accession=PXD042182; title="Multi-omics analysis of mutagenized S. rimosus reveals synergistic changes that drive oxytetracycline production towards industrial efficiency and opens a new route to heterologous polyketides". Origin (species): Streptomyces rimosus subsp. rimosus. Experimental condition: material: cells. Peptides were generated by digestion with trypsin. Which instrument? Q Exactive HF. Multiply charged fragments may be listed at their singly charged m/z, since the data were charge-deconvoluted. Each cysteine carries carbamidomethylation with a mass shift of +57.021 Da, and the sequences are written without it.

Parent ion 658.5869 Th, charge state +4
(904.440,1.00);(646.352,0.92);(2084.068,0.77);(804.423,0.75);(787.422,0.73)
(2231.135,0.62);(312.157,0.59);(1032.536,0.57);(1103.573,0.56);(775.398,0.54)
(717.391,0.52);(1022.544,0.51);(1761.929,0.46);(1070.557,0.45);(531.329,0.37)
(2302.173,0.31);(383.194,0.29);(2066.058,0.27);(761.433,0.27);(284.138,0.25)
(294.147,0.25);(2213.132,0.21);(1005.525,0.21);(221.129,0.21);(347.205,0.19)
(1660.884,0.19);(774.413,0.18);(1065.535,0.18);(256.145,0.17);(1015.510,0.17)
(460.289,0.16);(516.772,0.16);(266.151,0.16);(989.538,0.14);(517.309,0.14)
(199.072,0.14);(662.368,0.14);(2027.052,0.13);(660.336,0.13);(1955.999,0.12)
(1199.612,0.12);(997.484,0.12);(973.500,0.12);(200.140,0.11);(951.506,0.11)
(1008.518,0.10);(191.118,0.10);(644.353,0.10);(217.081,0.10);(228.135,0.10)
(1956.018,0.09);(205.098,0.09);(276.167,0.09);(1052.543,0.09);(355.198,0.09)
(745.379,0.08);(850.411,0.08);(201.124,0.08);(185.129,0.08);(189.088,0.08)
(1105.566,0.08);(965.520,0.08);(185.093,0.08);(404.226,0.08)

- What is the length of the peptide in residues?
  Its length is 24 residues.

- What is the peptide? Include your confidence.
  {"ESLAFGAGHTLTETLAKEEELQTR": "99%"}

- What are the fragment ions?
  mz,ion
185.13,LA internal
189.09,a2
199.07,b2-H2O
200.14,AK internal
201.12,SL internal
205.10,FG internal
217.08,b2
276.17,y2
312.16,b3-H2O
383.19,b4-H2O
404.23,y3
516.77,y8(2+)
517.31,y4
646.35,y5
775.40,y6
904.44,y7
1015.51,y8-NH3
1032.54,y8
1103.57,y9
1105.57,b21-H2O(2+)
1660.88,y14
1761.93,y15
1956.00,y17
2027.05,y18
2066.06,y19-H2O
2084.07,y19
2213.13,y20-H2O
2231.14,y20
2302.17,y21

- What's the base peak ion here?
  Ion y7 is the peak at m/z 904.440: the last 7 residues (EEELQTR), charge 1+.

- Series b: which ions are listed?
  b2.